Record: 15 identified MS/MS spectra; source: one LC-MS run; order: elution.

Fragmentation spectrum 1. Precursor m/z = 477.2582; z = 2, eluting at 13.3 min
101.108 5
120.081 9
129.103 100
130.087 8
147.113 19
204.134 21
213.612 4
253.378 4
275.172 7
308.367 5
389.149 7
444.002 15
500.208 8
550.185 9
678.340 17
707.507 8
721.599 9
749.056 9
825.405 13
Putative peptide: KFNSTTAGK
Conf.: 99%
Chemical formula: C41H68N12O14
Error: +4.2 ppm
Precursor neutral mass: 952.502 Da
Ions assigned: 101.108 is a1; 120.081 is Imm-F; 129.103 is y1-H2O; 130.087 is y1-NH3; 147.113 is y1; 204.134 is y2; 275.172 is y3; 678.340 is y7; 825.405 is y8

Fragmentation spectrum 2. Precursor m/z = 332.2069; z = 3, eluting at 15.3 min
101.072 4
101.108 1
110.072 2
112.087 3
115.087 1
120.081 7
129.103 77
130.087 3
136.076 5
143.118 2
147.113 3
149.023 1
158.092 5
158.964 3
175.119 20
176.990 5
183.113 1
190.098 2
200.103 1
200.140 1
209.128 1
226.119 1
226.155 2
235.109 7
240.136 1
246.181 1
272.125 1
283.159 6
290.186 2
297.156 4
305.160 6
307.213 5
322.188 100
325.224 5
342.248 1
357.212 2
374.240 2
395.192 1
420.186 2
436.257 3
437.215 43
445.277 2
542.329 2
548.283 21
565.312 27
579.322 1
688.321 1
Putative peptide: KPVQPAQVK
Conf.: 90%
Chemical formula: C45H79N13O12
Error: +1.8 ppm
Precursor neutral mass: 993.599 Da
Ions assigned: 101.072 is Imm-Q; 101.108 is a1; 129.103 is y1-H2O; 130.087 is y1-NH3; 147.113 is y1; 209.128 is b2-NH3; 226.155 is b2; 246.181 is y2; 307.213 is b3-H2O; 325.224 is b3; 357.212 is y3-NH3; 374.240 is y3; 436.257 is b4-NH3; 445.277 is y4; 542.329 is y5

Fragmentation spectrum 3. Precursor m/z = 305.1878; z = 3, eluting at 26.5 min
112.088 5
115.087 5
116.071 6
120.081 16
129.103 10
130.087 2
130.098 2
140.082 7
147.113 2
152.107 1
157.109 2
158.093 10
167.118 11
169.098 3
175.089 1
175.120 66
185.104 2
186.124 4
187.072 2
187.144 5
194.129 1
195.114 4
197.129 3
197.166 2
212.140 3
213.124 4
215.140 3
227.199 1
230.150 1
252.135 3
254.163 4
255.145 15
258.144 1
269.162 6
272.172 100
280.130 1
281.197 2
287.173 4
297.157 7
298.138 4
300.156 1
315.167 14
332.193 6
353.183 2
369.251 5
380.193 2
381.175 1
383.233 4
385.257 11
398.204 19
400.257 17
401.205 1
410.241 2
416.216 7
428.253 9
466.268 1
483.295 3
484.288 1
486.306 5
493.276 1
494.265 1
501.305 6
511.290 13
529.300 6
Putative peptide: KGEITIPR
Conf.: 99%
Chemical formula: C40H72N12O12
Error: +2.5 ppm
Precursor neutral mass: 912.542 Da
Ions assigned: 112.088 is Imm-R-NH3; 157.109 is y1-H2O; 158.093 is y1-NH3; 169.098 is b2-NH3; 175.120 is y1; 186.124 is b2; 187.072 is int GE; 187.144 is int IT-CO; 197.129 is int IT-H2O; 215.140 is int IT; 254.163 is y2-H2O; 255.145 is y2-NH3; 272.172 is y2; 287.173 is a3; 297.157 is b3-H2O; 298.138 is b3-NH3; 300.156 is int GEI; 315.167 is b3; 385.257 is y3; 400.257 is a4; 401.205 is int GEIT; 410.241 is b4-H2O; 428.253 is b4; 486.306 is y4; 501.305 is a5; 511.290 is b5-H2O; 529.300 is b5

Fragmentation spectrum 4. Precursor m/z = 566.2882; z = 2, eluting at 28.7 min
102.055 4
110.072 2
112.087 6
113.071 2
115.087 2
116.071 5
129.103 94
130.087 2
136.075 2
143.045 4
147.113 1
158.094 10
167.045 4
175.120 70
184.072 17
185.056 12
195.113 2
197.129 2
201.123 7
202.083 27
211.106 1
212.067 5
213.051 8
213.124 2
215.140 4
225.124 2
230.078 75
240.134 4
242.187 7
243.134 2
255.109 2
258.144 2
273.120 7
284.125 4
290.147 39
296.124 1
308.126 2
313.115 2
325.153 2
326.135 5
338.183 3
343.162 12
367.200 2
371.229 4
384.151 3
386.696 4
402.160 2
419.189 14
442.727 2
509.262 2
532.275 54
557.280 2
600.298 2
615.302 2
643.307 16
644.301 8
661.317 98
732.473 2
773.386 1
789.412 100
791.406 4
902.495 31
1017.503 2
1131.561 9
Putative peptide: NDLKELEDR
Conf.: 99%
Chemical formula: C46H78N14O19
Error: +4.5 ppm
Precursor neutral mass: 1130.562 Da
Ions assigned: 102.055 is Imm-E; 112.087 is Imm-R-NH3; 158.094 is y1-NH3; 175.120 is y1; 202.083 is a2; 212.067 is b2-H2O; 213.051 is b2-NH3; 215.140 is int EL-CO; 225.124 is int EL-H2O; 230.078 is b2; 240.134 is int KE-H2O; 242.187 is int LK; 243.134 is int EL; 258.144 is int KE; 273.120 is y2-NH3; 290.147 is y2; 325.153 is b3-H2O; 326.135 is b3-NH3; 343.162 is b3; 371.229 is int LKE; 386.696 is y6-NH3++; 402.160 is y3-NH3; 419.189 is y3; 509.262 is y8++; 532.275 is y4; 557.280 is precursor-H2O++; 600.298 is b5; 643.307 is y5-H2O; 661.317 is y5; 789.412 is y6; 902.495 is y7; 1131.561 is precursor

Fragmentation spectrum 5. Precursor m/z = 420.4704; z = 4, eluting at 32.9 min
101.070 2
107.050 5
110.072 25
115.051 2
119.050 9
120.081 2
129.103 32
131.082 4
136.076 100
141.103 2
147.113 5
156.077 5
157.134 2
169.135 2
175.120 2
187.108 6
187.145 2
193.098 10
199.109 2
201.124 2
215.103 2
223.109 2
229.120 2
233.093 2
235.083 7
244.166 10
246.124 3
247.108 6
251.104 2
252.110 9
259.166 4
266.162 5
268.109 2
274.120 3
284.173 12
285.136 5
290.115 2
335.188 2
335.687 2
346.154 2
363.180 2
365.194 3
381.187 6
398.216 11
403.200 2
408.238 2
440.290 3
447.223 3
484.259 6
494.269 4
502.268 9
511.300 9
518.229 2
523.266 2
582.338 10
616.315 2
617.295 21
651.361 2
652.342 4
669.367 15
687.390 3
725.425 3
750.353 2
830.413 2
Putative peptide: QYKVDVGGYSAINHK
Conf.: 99%
Chemical formula: C75H115N21O23
Error: +3.0 ppm
Precursor neutral mass: 1677.852 Da
Ions assigned: 101.070 is a1; 110.072 is Imm-H; 115.051 is int GG; 129.103 is y1-H2O; 136.076 is Imm-Y; 147.113 is y1; 187.108 is int VD-CO; 215.103 is int VD; 223.109 is int YS-CO; 233.093 is int YS-H2O; 251.104 is int YS; 252.110 is int NH; 266.162 is y2-H2O; 274.120 is b2-H2O; 284.173 is y2; 335.188 is y6++; 365.194 is int INH; 381.187 is y3-NH3; 398.216 is y3; 403.200 is b3-NH3; 494.269 is y4-NH3; 502.268 is b4-NH3; 511.300 is y4; 582.338 is y5; 616.315 is b5-H2O; 617.295 is b5-NH3; 651.361 is y6-H2O; 652.342 is y6-NH3; 669.367 is y6; 830.413 is b8-NH3

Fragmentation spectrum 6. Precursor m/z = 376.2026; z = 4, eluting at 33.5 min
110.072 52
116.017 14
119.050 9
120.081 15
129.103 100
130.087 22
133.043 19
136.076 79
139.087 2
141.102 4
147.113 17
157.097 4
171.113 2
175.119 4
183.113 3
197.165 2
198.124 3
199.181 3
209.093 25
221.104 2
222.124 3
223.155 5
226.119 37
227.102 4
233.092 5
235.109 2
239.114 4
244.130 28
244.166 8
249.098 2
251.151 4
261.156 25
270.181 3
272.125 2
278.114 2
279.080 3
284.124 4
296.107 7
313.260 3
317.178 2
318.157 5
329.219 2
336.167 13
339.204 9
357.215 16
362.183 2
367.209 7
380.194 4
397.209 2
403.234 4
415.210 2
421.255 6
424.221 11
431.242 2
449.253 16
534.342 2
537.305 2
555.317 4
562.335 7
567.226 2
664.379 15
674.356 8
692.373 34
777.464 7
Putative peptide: DKIPTHIIC(cam)YNK
Conf.: 99%
Chemical formula: C67H108N18O19S
Error: +3.6 ppm
Precursor neutral mass: 1500.781 Da
Ions assigned: 110.072 is Imm-H; 129.103 is y1-H2O; 130.087 is y1-NH3; 133.043 is Imm-C(cam); 136.076 is Imm-Y; 147.113 is y1; 221.104 is int TH-H2O; 223.155 is int HI-CO; 226.119 is b2-H2O; 227.102 is b2-NH3; 239.114 is int TH; 244.130 is b2; 251.151 is int HI; 261.156 is y2; 278.114 is int YN; 318.157 is int PTH-H2O; 329.219 is a3; 336.167 is int PTH; 339.204 is b3-H2O; 357.215 is b3; 403.234 is b7++; 424.221 is y3; 449.253 is int IPTH; 537.305 is b5-H2O; 555.317 is b5; 562.335 is int PTHII; 567.226 is y4-NH3; 664.379 is a6; 692.373 is b6

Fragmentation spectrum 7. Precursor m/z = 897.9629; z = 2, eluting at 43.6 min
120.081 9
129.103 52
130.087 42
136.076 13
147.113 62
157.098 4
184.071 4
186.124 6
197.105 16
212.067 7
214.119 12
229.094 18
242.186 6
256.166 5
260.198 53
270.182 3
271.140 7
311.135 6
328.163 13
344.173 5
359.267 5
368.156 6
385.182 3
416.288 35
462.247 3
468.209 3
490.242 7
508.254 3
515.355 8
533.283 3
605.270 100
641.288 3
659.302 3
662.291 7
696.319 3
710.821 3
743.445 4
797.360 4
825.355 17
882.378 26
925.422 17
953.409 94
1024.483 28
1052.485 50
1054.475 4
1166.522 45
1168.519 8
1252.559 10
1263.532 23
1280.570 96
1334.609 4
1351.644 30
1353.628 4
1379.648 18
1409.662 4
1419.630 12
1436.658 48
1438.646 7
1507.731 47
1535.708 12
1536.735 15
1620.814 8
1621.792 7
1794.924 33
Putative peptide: GRFEDGYGAVNNVGVIK
Conf.: 99%
Chemical formula: C79H123N23O25
Error: +2.9 ppm
Precursor neutral mass: 1793.911 Da
Ions assigned: 120.081 is Imm-F; 129.103 is y1-H2O; 130.087 is y1-NH3; 136.076 is Imm-Y; 147.113 is y1; 157.098 is int VG; 186.124 is int VN-CO; 197.105 is b2-NH3; 214.119 is int VN; 229.094 is int NN; 242.186 is y2-H2O; 256.166 is int VGV; 260.198 is y2; 270.182 is int GVI; 271.140 is int NVG; 328.163 is int VNN; 344.173 is b3-NH3; 359.267 is y3; 385.182 is int NNVG; 416.288 is y4; 462.247 is a4; 468.209 is b9-H2O++; 490.242 is b4; 515.355 is y5; 605.270 is b5; 662.291 is b6; 743.445 is y7; 797.360 is a7; 825.355 is b7; 882.378 is b8; 925.422 is a9; 953.409 is b9; 1024.483 is a10; 1052.485 is b10; 1166.522 is b11; 1263.532 is b12-NH3; 1280.570 is b12; 1351.644 is a13; 1379.648 is b13; 1419.630 is b14-NH3; 1436.658 is b14; 1794.924 is precursor

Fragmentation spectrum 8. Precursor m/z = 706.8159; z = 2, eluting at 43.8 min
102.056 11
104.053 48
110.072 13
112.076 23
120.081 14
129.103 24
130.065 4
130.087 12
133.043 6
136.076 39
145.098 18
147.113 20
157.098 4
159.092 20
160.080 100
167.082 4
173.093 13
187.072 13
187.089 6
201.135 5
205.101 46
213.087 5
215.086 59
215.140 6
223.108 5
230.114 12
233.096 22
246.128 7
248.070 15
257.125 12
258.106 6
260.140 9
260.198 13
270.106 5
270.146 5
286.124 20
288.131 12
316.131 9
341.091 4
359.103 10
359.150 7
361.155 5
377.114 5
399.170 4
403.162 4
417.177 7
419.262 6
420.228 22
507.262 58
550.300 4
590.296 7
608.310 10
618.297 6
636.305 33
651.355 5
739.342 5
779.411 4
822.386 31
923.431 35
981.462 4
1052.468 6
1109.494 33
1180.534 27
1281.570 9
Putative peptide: MTAGETWESC(cam)IK
Conf.: 99%
Chemical formula: C59H93N15O21S2
Error: +4.3 ppm
Precursor neutral mass: 1411.617 Da
Ions assigned: 102.056 is Imm-E; 104.053 is Imm-M; 129.103 is y1-H2O; 130.087 is y1-NH3; 133.043 is Imm-C(cam); 145.098 is int TA-CO; 147.113 is y1; 159.092 is Imm-W; 173.093 is int TA; 187.072 is int GE; 205.101 is a2; 215.086 is b2-H2O; 230.114 is int TAG; 233.096 is b2; 248.070 is int SC(cam); 260.198 is y2; 286.124 is b3-H2O; 316.131 is int WE; 359.103 is int ESC(cam)-H2O; 361.155 is b4; 377.114 is int ESC(cam); 399.170 is int ETW-H2O; 403.162 is int WES; 417.177 is int ETW; 420.228 is y3; 507.262 is y4; 618.297 is y5-H2O; 636.305 is y5; 822.386 is y6; 923.431 is y7; 1052.468 is y8; 1109.494 is y9; 1180.534 is y10; 1281.570 is y11
Probably co-isolated: EIVHEMFSYSDGATMSGKK [z=3] - 419.262 is y4; 550.300 is y5; 651.355 is y6; 739.342 is b6; 779.411 is y8

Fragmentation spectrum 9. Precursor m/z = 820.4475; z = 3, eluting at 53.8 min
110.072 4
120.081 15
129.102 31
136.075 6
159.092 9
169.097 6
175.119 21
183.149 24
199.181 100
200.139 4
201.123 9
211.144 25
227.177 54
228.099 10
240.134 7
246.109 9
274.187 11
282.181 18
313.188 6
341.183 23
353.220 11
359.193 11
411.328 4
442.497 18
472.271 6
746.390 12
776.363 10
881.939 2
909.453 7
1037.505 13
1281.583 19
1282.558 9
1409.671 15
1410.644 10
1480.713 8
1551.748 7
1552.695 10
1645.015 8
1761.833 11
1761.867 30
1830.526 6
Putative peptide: LIISGTLPIAAKEDQYTENVQR
Conf.: 90%
Chemical formula: C108H179N29O36
Error: +5.7 ppm
Precursor neutral mass: 2458.321 Da
Ions assigned: 136.075 is Imm-Y; 175.119 is y1; 183.149 is int LP-CO; 199.181 is a2; 200.139 is int AK; 201.123 is int IS; 211.144 is int LP; 227.177 is b2; 228.099 is int SGT-H2O; 246.109 is int SGT; 282.181 is int PIA; 353.220 is int PIAA; 359.193 is int ISGT; 746.390 is y6; 776.363 is y13++; 909.453 is y7; 1037.505 is y8; 1281.583 is y10; 1409.671 is y11; 1480.713 is y12; 1551.748 is y13; 1761.867 is y15

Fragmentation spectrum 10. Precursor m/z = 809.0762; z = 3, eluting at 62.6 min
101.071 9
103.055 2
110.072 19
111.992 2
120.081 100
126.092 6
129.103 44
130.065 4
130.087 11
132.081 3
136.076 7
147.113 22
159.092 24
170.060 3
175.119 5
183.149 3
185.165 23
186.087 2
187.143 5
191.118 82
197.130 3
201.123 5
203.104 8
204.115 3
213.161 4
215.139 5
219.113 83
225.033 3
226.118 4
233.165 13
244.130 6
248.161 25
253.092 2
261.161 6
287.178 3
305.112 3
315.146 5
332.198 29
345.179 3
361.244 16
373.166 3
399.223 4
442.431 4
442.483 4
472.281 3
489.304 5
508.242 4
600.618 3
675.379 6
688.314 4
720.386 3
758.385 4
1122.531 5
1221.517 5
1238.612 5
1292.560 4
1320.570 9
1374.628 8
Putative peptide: AFIVTDKYLHDC(cam)GMVWQLTK
Conf.: 90%
Chemical formula: C111H169N27O30S2
Error: +4.0 ppm
Precursor neutral mass: 2424.207 Da
Ions assigned: 101.071 is Imm-Q; 110.072 is Imm-H; 120.081 is Imm-F; 129.103 is y1-H2O; 130.087 is y1-NH3; 136.076 is Imm-Y; 147.113 is y1; 159.092 is Imm-W; 185.165 is int IV-CO; 187.143 is int LT-CO; 191.118 is a2; 197.130 is int LT-H2O; 201.123 is int VT; 213.161 is int IV; 215.139 is int LT; 219.113 is b2; 233.165 is int FI-CO; 244.130 is int DK; 248.161 is y2; 253.092 is int HD; 261.161 is int FI; 315.146 is int WQ; 332.198 is b3; 345.179 is int TDK; 361.244 is y3; 472.281 is y4-NH3; 489.304 is y4; 508.242 is int TDKY; 675.379 is y5; 1122.531 is y9; 1374.628 is y11

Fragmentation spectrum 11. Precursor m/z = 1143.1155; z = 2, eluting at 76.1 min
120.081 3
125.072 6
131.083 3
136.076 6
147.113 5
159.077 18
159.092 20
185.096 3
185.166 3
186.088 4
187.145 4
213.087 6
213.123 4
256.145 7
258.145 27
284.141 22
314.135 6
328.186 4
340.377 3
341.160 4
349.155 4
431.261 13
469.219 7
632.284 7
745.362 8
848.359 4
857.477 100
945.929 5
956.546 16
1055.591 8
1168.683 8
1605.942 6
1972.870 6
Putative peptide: SAVIDPWGQYIVVPDTINGIK
Conf.: 90%
Chemical formula: C106H165N25O31
Error: +2.7 ppm
Precursor neutral mass: 2284.216 Da
Ions assigned: 131.083 is a2; 136.076 is Imm-Y; 147.113 is y1; 159.077 is b2; 159.092 is Imm-W; 186.088 is int GQ; 213.087 is int DP; 256.145 is int PW-CO; 258.145 is b3; 284.141 is int PW; 314.135 is int PDT; 328.186 is int VID; 341.160 is int PWG; 431.261 is y4; 469.219 is int PWGQ; 632.284 is int PWGQY; 857.477 is y8; 956.546 is y9; 1168.683 is y11

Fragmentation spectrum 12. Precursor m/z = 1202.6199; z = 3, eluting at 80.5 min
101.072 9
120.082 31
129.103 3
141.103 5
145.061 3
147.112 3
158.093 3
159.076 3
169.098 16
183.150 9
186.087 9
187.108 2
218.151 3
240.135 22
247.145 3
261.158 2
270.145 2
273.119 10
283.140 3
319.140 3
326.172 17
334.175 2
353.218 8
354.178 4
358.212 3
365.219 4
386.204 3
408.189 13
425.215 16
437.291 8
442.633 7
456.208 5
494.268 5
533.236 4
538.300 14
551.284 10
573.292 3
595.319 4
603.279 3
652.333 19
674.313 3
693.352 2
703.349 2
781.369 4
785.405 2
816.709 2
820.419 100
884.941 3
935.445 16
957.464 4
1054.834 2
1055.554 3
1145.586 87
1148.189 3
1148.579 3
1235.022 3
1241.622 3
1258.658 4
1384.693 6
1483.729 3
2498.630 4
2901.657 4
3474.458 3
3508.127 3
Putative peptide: NAPAAIGPYSQGISANGFIFVSGQLPIDPATGEFAK
Conf.: 90%
Chemical formula: C165H249N41O50
Error: +4.9 ppm
Precursor neutral mass: 3604.838 Da
Ions assigned: 101.072 is Imm-Q; 120.082 is Imm-F; 129.103 is y1-H2O; 141.103 is int AP-CO; 145.061 is int SG; 147.112 is y1; 158.093 is a2; 159.076 is int SA; 169.098 is int AP; 186.087 is b2; 187.108 is int VS; 218.151 is y2; 240.135 is int APA; 247.145 is int FV; 261.158 is int FI; 270.145 is int PAT; 273.119 is int SQG; 283.140 is b3; 319.140 is int NGF; 326.172 is int PID; 334.175 is int FVS; 353.218 is int PAAI; 354.178 is b4; 365.219 is y3; 386.204 is int SQGI; 408.189 is b5-NH3; 425.215 is b5; 456.208 is int PATGE; 494.268 is y4; 533.236 is int PYSQG; 538.300 is b6; 551.284 is y5; 573.292 is y11++; 595.319 is b7; 603.279 is int PATGEF; 652.333 is y6; 820.419 is y8; 935.445 is y9; 1145.586 is y11; 1258.658 is y12

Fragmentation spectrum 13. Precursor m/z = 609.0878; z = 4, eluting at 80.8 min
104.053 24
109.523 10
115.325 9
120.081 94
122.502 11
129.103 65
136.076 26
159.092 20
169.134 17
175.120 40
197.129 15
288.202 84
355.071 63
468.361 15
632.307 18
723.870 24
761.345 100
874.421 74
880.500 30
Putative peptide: KLIIEAAFKPVFAMIEDNDIR
Conf.: 90%
Chemical formula: C112H181N27O31S
Error: +3.4 ppm
Precursor neutral mass: 2432.322 Da
Ions assigned: 104.053 is Imm-M; 120.081 is Imm-F; 169.134 is b3-H2O++; 175.120 is y1; 197.129 is int PV; 288.202 is y2; 468.361 is b4; 632.307 is y5; 761.345 is y6; 874.421 is y7

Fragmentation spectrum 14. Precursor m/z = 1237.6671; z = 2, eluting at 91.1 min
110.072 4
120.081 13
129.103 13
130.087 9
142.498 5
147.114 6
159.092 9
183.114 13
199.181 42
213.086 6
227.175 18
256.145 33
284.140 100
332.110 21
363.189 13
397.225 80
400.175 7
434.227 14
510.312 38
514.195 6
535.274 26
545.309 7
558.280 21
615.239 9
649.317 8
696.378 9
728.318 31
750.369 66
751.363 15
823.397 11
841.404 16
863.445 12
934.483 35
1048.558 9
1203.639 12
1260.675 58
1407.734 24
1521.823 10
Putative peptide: IITDDPWLLFGGVIAITNTASEK
Conf.: 99%
Chemical formula: C114H180N26O35
Error: +3.7 ppm
Precursor neutral mass: 2473.320 Da
Ions assigned: 120.081 is Imm-F; 129.103 is y1-H2O; 130.087 is y1-NH3; 147.114 is y1; 159.092 is Imm-W; 199.181 is a2; 213.086 is int DP; 227.175 is b2; 256.145 is int PW-CO; 284.140 is int PW; 332.110 is int TDD; 363.189 is y3; 397.225 is int PWL; 434.227 is y4; 510.312 is int PWLL; 514.195 is int DDPW; 535.274 is y5; 558.280 is b5; 649.317 is y6; 750.369 is y7; 823.397 is b7-H2O; 841.404 is b7; 863.445 is y8; 934.483 is y9; 1203.639 is y12; 1260.675 is y13; 1407.734 is y14

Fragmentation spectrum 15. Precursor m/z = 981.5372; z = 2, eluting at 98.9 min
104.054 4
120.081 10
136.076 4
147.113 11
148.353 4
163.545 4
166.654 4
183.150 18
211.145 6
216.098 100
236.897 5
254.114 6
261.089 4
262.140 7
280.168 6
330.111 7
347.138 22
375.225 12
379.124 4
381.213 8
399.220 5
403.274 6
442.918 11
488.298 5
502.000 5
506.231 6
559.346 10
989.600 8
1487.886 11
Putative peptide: TNMEPLSTVFGILAILDK
Conf.: 90%
Chemical formula: C89H148N20O27S
Error: +2.8 ppm
Precursor neutral mass: 1961.060 Da
Ions assigned: 104.054 is Imm-M; 120.081 is Imm-F; 147.113 is y1; 183.150 is int PL-CO; 211.145 is int PL; 216.098 is b2; 261.089 is int ME; 262.140 is y2; 330.111 is b3-NH3; 347.138 is b3; 375.225 is y3; 559.346 is y5; 989.600 is y9

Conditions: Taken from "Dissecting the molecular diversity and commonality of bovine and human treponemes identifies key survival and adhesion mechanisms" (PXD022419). Experimental condition: material: cell pellet. enzyme=trypsin. For these measurements the instrument was Q Exactive.